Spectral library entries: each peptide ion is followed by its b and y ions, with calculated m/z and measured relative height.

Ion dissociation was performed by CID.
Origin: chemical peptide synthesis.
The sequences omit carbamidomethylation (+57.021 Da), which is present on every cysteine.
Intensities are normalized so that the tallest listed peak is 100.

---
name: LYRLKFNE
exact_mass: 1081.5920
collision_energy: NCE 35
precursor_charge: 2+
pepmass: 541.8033
m_z: [262.103,277.155,325.679,337.721,403.730,409.172,411.255,433.256,468.277,485.261,537.267,546.340,650.351,674.435,806.452,821.503,935.546,969.515]
abundance: [48,12,1,1,16,23,18,47,53,19,1,10,14,100,18,37,5,5]
ion: ["y2","b2","y5^2","b5^2","y6^2","y3","b6^2","b3","b7^2","y7^2","y4","b4","y5","b5","y6","b6","b7","y7"]

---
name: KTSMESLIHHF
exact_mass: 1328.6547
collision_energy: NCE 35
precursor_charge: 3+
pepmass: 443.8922
m_z: [166.086,220.606,230.150,277.148,303.145,317.182,332.652,333.690,377.206,389.194,448.222,507.247,514.266,550.763,553.288,577.265,582.795,601.287,664.297,666.372,753.404,777.381,882.447,890.465,1013.487,1027.524]
abundance: [13,7,2,25,43,1,3,13,43,7,6,7,6,27,100,18,22,92,29,18,19,26,5,2,2,2]
ion: ["y1","y3^2","b2","y4^2","y2","b3","b6^2","y5^2","y6^2","b7^2","b4","y8^2","b9^2","y9^2","y4","b5","b10^2","y10^2","b6","y5","y6","b7","y7","b8","y8","b9"]

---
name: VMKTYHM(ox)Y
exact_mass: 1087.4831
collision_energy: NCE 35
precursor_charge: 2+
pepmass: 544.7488
m_z: [182.081,231.116,312.165,329.117,359.211,380.694,429.694,454.212,460.259,466.175,495.215,623.322,629.239,730.286,760.381,858.381,907.416,989.422]
abundance: [7,13,2,29,7,14,81,100,13,24,44,7,21,65,39,74,2,9]
ion: ["y1","b2","b5^2","y2","b3","b6^2","y6^2","b7^2","b4","y3","y7^2","b5","y4","y5","b6","y6","b7","y7"]

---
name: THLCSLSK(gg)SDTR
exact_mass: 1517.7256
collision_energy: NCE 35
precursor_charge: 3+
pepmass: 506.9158
m_z: [175.119,239.114,239.616,276.167,300.134,352.198,356.676,360.685,391.194,400.192,404.201,460.743,478.226,512.229,521.261,584.275,599.261,622.290,640.817,672.814,712.345,720.363,799.377,807.396,1007.512]
abundance: [11,16,1,100,2,10,2,16,9,4,20,5,48,6,8,10,13,83,46,19,24,7,9,16,2]
ion: ["y1","b2","y4^2","y2","b5^2","b3","b6^2","y5^2","y3","b7^2","y6^2","y7^2","y4","b4","b8^2","y9^2","b5","b10^2","y10^2","b11^2","b6","y5","b7","y6","y8"]

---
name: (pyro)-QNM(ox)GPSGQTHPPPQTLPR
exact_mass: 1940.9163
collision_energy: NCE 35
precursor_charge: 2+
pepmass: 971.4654
m_z: [430.139,664.788,711.415,756.900,785.410,799.304,808.468,900.352,905.520,1037.411,1042.579,1134.463,1143.627,1670.759]
abundance: [1,2,2,3,2,1,10,3,100,30,6,2,2,1]
ion: ["b4","b13^2","y6","y14^2","y15^2","b8","y7","b9","y8","b10","y9","b11","y10","b16"]

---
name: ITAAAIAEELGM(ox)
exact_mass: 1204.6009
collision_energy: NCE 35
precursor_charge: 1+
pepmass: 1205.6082
m_z: [428.250,465.201,541.334,594.244,612.372,665.281,741.414,778.365,849.402,870.457,920.439,983.541,991.477,1040.562]
abundance: [2,1,6,5,4,15,14,7,6,75,4,59,4,100]
ion: ["b5","y4","b6","y5","b7","y6","b8","y7","y8","b9","y9","b10","y10","b11"]

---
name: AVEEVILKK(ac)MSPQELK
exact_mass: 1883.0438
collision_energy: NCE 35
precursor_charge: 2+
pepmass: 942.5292
m_z: [300.155,389.239,429.198,441.768,517.298,526.821,528.266,565.816,614.351,622.358,641.350,678.900,684.384,701.383,728.434,748.413,754.435,792.955,812.934,832.423,857.476,869.476,882.529,907.011,1002.529,1052.635,1130.624,1183.676,1243.708,1270.708,1356.792,1367.760,1455.860,1495.819,1584.903,1624.861,1737.946]
abundance: [2,4,12,5,4,4,26,2,56,3,35,7,3,61,12,1,31,13,5,53,15,2,4,4,100,37,76,55,65,47,36,1,7,5,1,13,7]
ion: ["b3","y3","b4","b8^2","y4","b9^2","b5","y9^2","y5","y10^2","b6","y11^2","b12^2","y6","y12^2","b13^2","b7","y13^2","b14^2","y7","y14^2","b15^2","b8","y15^2","y8","b9","y9","b10","y10","b11","y11","b12","y12","b13","y13","b14","b15"]

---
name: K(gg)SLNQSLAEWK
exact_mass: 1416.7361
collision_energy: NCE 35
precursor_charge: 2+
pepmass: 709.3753
m_z: [323.682,330.177,333.192,386.701,443.261,462.235,478.762,533.272,543.283,544.790,557.304,588.306,636.323,646.356,685.363,733.388,772.395,861.446,885.479,956.516,975.489,1085.559,1088.573,1175.605,1271.638]
abundance: [1,20,96,3,41,32,1,79,2,2,24,3,10,31,34,68,11,41,40,43,95,100,94,31,30]
ion: ["y5^2","b2","y2","b6^2","b3","y3","b8^2","y4","b9^2","y9^2","b4","y10^2","b10^2","y5","b5","y6","b6","y7","b7","b8","y8","b9","y9","y10","b10"]